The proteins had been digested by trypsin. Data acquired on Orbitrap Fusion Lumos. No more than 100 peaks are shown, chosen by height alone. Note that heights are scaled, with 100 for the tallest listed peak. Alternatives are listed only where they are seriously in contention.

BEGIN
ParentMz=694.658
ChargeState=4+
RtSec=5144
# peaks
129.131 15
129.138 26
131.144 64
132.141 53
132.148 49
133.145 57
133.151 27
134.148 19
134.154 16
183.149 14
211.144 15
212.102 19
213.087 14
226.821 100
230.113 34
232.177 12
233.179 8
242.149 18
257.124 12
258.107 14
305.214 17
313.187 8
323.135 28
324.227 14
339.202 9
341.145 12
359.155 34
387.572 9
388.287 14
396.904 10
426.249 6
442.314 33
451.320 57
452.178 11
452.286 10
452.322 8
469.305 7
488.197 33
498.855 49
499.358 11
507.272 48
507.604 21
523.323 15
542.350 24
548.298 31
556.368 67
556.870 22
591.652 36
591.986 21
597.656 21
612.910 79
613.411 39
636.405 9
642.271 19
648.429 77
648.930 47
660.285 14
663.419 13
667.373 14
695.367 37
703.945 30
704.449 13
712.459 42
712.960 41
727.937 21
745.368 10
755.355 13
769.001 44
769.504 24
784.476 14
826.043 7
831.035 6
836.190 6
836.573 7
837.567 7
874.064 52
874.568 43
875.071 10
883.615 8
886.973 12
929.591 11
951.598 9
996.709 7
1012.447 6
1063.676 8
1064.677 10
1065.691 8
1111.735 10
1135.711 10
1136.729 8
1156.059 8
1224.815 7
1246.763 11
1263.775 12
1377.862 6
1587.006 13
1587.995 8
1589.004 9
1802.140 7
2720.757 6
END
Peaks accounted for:
ion	m/z
y(1) +K(+304.21)	451.320
y(2) +K(+304.21)	883.615
y(2)^2+	442.314
y(3) +L	996.709
y(3)^2+	498.855
y(4) +D	1111.735
y(4)^2+	556.368
y(5) +I	1224.815
y(5)^2+	612.910
y(6)^2+ +A	648.429
y(7)^2+ +Q	712.459
y(8)^2+ +L	769.001
y(10)^2+ +PL	874.064
b(3) +(+42.01)-STQ	359.155
b(4) +E	488.197
b(6) +AT	660.285
y(7)-17^2+	703.945
y(11)-17^2+	929.591
y(15)-18^2+	1135.711
b(2)-18	213.087
b(3)-18	341.145
b(6)-18	642.271
b(7)-18	755.355
internal PL-28	183.149
internal PL	211.144
internal TQ-18	212.102
internal TQ	230.113
internal LQ	242.149
internal QQ	257.124
internal QE	258.107
internal LQA	313.187
internal PLL	324.227
internal QPL	339.202
internal QPLL	452.286
internal PLLQA	523.323
internal PLLQAI	636.405
cleaved tag	305.214
reporter ion	129.131
reporter ion	129.138
reporter ion	131.144
reporter ion	132.141
reporter ion	132.148
reporter ion	133.145
reporter ion	133.151
reporter ion	134.148
reporter ion	134.154
y(1) isotope	452.322
y(3)^2+ isotope	499.358
y(4)^2+ isotope	556.870
y(5)^2+ isotope	613.411
y(6)^2+ isotope	648.930
y(7)-17^2+ isotope	704.449
y(7)^2+ isotope	712.960
y(8)^2+ isotope	769.504
y(10)^2+ isotope	874.568
y(10)^2+ 2nd isotope	875.071
Candidate: (+42.01)-STQEATLQQPLLQAIDLK(+304.21)K(+304.21)
Est. probability: 0.99
Modified residues: acetylation on the N-terminus, a TMTpro tag on K18 and a TMTpro tag on K19 | Monoisotopic mass: 2774.6039 Da | Intensity explained: 69% | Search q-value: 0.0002 | Precursor neutral mass: 2774.603 Da | Order taken from the database: S1-Q3, A5-T6, L7-Q9, P10-L11